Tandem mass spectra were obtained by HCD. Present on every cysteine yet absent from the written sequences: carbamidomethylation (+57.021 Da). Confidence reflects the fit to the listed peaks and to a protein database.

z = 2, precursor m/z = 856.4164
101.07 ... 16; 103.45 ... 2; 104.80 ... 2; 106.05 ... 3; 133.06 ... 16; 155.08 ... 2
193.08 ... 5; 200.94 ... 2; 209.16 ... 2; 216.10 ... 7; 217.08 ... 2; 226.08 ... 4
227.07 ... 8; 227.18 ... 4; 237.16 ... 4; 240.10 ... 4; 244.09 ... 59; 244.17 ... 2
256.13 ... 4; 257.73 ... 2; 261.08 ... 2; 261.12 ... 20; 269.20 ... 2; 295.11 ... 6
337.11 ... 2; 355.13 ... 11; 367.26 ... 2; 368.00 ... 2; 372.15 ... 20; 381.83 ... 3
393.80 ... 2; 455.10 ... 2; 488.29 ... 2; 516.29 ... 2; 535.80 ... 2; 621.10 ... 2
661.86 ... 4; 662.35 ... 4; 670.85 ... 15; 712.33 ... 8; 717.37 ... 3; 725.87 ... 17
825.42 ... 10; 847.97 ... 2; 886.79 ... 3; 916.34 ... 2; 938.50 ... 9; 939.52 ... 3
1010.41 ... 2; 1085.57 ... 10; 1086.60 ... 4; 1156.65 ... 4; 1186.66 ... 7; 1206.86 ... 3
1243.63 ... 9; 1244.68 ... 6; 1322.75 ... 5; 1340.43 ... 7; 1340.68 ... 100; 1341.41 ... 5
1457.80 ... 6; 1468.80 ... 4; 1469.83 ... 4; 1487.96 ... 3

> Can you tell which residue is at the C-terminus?
S, that is, serine.

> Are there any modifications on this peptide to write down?
None to report.

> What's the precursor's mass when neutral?
1710.818 Da, found by subtracting 1.00728 from the m/z and multiplying the difference by 2.

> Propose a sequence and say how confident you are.
DQQPGTFLLRFSESS - high, 99%

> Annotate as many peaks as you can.
  1340.68 y12
  244.09 b2
  372.15 b3
  725.87 y13-H2O++
  101.07 imm Q
  670.85 y12++
  355.13 b3-NH3
  825.42 y7
  1085.57 y9
  1243.63 y11
  938.50 y8
  712.33 y6
  227.07 b2-NH3
  216.10 a2
  193.08 y2
  227.18 int(LL)
  226.08 b2-H2O
  106.05 y1
  516.29 int(PGTFL)
  217.08 int(SE)
  155.08 int(PG)

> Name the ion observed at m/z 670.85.
The peak at m/z 670.85 is assigned to y12++, which represents the last 12 residues (PGTFLLRFSESS), charge 2+.

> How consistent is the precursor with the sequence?
The m/z calculates to 856.4179, so the error is -1.8 ppm.